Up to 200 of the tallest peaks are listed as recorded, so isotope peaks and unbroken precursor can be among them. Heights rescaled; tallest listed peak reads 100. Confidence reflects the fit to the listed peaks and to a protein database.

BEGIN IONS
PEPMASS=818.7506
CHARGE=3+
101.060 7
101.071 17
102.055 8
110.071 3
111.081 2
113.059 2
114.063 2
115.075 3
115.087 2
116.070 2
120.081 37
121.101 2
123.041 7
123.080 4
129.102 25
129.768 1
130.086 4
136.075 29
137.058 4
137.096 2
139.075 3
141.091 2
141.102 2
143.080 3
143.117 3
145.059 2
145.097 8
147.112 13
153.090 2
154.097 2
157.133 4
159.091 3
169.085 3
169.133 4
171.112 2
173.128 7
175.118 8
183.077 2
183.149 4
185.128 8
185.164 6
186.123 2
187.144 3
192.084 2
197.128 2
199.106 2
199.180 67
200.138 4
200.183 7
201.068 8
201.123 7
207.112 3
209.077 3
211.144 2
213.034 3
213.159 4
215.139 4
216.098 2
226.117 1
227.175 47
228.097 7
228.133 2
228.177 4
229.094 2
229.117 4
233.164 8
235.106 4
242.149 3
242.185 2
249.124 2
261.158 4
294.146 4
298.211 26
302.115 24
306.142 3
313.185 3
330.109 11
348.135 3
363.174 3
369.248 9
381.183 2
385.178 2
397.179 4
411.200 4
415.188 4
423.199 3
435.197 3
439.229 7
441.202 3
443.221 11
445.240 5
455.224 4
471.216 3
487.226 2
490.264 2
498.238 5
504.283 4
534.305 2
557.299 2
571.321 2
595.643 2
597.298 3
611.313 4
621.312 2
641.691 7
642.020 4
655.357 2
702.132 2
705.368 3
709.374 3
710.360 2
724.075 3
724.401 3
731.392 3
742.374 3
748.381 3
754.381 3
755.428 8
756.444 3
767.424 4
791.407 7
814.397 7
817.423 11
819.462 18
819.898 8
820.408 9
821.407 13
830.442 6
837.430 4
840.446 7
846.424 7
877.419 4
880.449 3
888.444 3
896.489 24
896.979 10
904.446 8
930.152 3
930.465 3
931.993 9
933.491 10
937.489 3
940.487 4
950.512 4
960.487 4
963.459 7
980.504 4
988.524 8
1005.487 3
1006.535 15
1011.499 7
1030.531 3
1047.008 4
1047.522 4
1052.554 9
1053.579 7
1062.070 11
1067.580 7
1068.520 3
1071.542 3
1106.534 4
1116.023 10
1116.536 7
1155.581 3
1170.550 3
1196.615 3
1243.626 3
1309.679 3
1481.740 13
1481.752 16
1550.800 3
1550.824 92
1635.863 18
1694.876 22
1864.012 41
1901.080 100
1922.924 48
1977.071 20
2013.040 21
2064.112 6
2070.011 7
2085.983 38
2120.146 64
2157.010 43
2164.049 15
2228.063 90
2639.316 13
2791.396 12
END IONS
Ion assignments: none
Candidate: unassigned
Observed mass: 2453.230 Da

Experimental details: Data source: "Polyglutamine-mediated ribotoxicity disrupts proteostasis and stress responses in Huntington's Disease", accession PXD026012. Species listed for the study: Homo sapiens and Mus musculus. Experimental condition: method: HCD, Orbitrap MS/MS peak list (MaxQuant). Enzyme used for proteolysis: trypsin. Peaks come from MaxQuant's processed lists, in which most multiply charged fragments are given as 1+.